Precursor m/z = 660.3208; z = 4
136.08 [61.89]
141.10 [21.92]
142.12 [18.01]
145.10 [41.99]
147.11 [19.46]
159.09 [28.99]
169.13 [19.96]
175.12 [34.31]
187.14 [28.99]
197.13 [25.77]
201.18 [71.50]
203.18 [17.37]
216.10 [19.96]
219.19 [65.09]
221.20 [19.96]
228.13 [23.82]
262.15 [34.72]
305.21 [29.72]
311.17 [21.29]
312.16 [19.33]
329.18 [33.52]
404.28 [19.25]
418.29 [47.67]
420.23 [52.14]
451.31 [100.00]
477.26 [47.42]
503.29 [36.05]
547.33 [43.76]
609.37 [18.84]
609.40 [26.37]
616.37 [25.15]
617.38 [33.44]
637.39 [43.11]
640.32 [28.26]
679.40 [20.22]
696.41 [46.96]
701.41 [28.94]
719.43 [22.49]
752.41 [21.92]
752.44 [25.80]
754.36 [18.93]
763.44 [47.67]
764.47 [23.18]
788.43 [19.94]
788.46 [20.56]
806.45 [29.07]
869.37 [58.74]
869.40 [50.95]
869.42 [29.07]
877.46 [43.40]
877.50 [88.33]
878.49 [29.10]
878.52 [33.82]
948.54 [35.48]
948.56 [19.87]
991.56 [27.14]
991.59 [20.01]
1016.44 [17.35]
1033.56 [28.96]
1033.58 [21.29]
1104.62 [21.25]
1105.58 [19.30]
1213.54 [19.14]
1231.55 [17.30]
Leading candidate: (itraq8)-DGYNDFNTFYMQAASGTK(itraq8)
Probability correct: 99%
Modified residues: an iTRAQ 8-plex tag on the N-terminus and an iTRAQ 8-plex tag on K18 | Molecular formula: C103[13C]14H172N28[15N]2O37S | Mass error: -3.4 ppm | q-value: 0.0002 | Measured neutral mass: 2637.254 Da
Peaks accounted for: Imm-Y (136.08) | internal ASG (216.10) | tag ion (305.21) | b1 (420.23) | y1 (451.31) | b2 (477.26) | y3 (609.40) | b3 (640.32) | y4 (696.41) | b4 (754.36) | b5 (869.40) | y7-H2O (948.54) | b6 (1016.44) | b8-H2O (1213.54) | b8 (1231.55)

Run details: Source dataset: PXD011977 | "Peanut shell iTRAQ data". The sample was taken from Arachis hypogaea. Conditions of this sample: run type: fraction series; material: shell; extract: high-pH reversed-phase peptide fraction; itraq channels: mixed treatment conditions. The sample was digested using trypsin. Mass spectrometer: TripleTOF 5600.